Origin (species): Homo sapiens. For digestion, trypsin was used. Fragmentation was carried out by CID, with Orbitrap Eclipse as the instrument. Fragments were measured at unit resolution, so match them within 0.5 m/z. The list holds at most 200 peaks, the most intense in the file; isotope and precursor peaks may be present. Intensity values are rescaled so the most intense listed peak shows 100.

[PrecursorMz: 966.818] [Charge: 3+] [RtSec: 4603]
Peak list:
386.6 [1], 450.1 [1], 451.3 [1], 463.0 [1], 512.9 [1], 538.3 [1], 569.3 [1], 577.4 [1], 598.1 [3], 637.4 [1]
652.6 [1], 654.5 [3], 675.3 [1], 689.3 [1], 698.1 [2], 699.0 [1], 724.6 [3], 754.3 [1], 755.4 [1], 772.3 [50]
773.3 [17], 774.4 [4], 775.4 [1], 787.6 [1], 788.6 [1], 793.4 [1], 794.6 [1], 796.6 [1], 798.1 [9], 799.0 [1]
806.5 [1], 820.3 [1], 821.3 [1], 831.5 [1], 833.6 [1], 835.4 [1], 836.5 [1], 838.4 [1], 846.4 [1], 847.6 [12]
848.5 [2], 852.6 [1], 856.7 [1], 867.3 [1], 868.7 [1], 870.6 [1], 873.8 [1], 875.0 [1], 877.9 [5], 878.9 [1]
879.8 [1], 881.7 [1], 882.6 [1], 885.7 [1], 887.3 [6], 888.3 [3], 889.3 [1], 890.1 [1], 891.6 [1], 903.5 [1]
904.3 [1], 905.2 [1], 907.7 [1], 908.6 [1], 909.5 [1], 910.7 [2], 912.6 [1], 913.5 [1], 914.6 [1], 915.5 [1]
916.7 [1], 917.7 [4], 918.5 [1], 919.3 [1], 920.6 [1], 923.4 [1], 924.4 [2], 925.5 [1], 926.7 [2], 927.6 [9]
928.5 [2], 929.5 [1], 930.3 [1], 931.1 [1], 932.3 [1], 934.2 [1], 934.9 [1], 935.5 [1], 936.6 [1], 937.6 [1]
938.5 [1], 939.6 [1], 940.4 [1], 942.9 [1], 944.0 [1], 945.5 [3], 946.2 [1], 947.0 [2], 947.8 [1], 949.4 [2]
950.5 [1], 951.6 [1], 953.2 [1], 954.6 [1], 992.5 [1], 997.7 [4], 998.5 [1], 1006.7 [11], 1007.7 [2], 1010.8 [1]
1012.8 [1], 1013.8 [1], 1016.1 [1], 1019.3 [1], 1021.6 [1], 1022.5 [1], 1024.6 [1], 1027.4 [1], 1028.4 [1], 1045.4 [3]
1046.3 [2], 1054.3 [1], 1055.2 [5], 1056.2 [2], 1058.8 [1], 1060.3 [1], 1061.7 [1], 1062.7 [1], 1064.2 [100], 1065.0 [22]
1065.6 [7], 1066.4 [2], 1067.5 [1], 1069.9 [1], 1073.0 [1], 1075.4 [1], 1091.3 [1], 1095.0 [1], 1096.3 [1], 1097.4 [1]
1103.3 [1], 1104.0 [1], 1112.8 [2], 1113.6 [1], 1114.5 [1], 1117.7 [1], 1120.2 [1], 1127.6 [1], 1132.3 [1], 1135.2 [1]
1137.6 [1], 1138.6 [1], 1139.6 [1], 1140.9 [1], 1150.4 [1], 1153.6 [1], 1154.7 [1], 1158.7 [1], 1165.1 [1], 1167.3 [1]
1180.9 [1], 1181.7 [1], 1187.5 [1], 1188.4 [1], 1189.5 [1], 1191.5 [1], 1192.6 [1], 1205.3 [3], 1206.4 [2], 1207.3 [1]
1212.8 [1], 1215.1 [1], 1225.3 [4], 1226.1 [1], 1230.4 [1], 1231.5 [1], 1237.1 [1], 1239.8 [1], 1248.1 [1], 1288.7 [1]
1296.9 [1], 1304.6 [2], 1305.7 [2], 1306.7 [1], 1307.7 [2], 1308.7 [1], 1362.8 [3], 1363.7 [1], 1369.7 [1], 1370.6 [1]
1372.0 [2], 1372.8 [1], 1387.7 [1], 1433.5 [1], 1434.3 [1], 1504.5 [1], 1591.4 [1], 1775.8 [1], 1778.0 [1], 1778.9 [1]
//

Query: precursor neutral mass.
That works out to 2897.432 Da: (m/z − 1.00728) × 3.

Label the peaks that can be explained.
mz,ion
772.3,y6+
887.3,y7+ +D
1045.4,y9+ +AS
1205.3,y10+ +C(+57.02)
1304.6,y11+ +V
598.1,b8++
1307.7,b9+ +I
654.5,b9++
698.1,b10++ +S
798.1,b12++ +AE
847.6,b13++ +V
927.6,b14++ +C(+57.02)
1006.7,b16++ +AS
1064.2,b17++ +D
1225.3,b20++ +PPQ
1362.8,b22++ +C(+57.02)D
724.6,b11-H2O++
997.7,b16-H2O++
1055.2,b17-H2O++
773.3,y6+ isotope
888.3,y7+ isotope
1046.3,y9+ isotope
1206.4,y10+ isotope
1308.7,b9+ isotope

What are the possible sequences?
(+304.21)-EHILQVLGISAEVC(+57.02)ASDPPQC(+57.02)DR
Match confidence: firm